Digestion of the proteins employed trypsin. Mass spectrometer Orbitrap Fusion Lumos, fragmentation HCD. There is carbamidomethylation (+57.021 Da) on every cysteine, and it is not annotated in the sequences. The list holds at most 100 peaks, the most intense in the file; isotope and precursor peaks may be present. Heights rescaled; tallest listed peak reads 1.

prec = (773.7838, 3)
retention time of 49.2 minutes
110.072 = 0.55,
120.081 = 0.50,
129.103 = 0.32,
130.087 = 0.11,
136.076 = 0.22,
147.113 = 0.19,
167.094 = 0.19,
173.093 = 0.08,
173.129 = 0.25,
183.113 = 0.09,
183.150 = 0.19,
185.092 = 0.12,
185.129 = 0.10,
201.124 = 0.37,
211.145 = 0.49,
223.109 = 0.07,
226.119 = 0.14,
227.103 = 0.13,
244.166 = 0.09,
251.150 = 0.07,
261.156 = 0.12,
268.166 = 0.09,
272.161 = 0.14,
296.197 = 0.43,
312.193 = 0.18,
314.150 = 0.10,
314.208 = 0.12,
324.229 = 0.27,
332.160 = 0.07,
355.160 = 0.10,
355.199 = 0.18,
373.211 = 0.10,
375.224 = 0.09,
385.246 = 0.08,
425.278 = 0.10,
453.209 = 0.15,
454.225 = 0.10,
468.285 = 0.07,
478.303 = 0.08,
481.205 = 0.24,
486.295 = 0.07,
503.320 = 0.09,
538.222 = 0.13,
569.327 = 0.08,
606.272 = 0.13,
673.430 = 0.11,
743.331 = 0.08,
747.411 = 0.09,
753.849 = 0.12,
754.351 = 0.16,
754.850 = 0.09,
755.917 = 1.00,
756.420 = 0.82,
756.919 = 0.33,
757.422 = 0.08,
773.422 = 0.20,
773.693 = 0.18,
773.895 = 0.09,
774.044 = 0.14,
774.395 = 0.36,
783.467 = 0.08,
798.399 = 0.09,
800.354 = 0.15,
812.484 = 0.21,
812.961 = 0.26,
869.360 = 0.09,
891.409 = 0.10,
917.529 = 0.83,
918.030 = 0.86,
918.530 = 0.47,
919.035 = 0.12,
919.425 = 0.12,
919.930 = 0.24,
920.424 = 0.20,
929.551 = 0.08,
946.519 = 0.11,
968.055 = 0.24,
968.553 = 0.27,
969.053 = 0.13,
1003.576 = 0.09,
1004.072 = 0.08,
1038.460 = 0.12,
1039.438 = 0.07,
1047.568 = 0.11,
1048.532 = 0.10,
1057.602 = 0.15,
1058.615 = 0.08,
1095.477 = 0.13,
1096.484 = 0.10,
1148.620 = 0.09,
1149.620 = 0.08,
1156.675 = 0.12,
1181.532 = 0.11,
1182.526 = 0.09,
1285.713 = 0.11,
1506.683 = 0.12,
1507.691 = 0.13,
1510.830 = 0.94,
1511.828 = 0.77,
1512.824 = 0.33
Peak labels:
y1-H2O 129.10
y1-NH3 130.09
y1 147.11
a2 173.13
b2-H2O 183.11
b2 201.12
internal SLA 272.16
b3-H2O 296.20
internal TPL 312.19
internal QQG 314.15
b3 314.21
internal PLL 324.23
internal PQE 355.16
internal SLAT 373.21
y3 375.22
b4 385.25
internal TPLL 425.28
b5-H2O 468.29
b5 486.30
y4 503.32
y6 673.43
y13-NH3(2+) 747.41
y13(2+) 755.92
y13(2+) isotope 756.42
y13(2+) 2nd isotope 756.92
y13(2+) 3rd isotope 757.42
y7-H2O 783.47
y16(2+) 917.53
y16(2+) isotope 918.03
y16(2+) 2nd isotope 918.53
y16(2+) 3rd isotope 919.04
y8 929.55
y17(2+) 968.06
y17(2+) isotope 968.55
y17(2+) 2nd isotope 969.05
y18(2+) 1003.58
y18(2+) isotope 1004.07
y9 1057.60
y9 isotope 1058.62
y10 1156.68
y11 1285.71
y13 1510.83
y13 isotope 1511.83
y13 2nd isotope 1512.82
Interpretation: LSLATPLLPQEVQQQGLKVEK
Confidence in the match: very high, 99%
Other possibilities: -
Calculated mass: 2318.3209 Da
Cleavages seen: 13 of 20
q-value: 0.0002
Precursor neutral mass: 2318.330 Da
Residues whose order the peaks leave open: L1-S2, P6-L8, P9-Q10, G16-L17, V19-E20